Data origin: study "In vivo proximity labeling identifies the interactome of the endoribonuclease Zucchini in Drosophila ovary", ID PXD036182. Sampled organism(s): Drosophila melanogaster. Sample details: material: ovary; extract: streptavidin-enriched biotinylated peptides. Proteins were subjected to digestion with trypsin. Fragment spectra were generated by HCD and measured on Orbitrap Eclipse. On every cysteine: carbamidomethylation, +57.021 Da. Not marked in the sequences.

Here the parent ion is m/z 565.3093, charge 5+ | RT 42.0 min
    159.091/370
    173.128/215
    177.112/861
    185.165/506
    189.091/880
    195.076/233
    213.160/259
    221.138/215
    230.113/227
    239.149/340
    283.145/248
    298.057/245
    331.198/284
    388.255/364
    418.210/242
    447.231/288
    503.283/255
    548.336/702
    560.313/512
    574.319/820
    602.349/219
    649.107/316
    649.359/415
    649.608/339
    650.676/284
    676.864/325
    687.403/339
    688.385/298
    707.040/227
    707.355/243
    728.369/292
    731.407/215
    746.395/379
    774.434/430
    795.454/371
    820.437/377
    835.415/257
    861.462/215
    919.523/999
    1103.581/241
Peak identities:
* 230.113 = b2
* 388.255 = y3
* 503.283 = y4
* 574.319 = y5
* 650.676 = b17+++
* 687.403 = y6
* 731.407 = y13++
* 774.434 = y7
* 795.454 = y14++
Possible sequences:
- TQGQRIASDYLKGRVFEVSLADLQK	90%
Mods: none
Molecular formula: C124H204N36O39
Calculated mass: 2821.5086 Da
Share of listed intensity explained: 22%
Bonds covered: 9 of 24
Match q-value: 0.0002
Source protein: Small ribosomal subunit protein eS1 (RpS3A, P55830)
Residues: 52-76
Species: Drosophila melanogaster
Order taken from the database: T1-Q2, G3-L11, G13-E17, L23-K25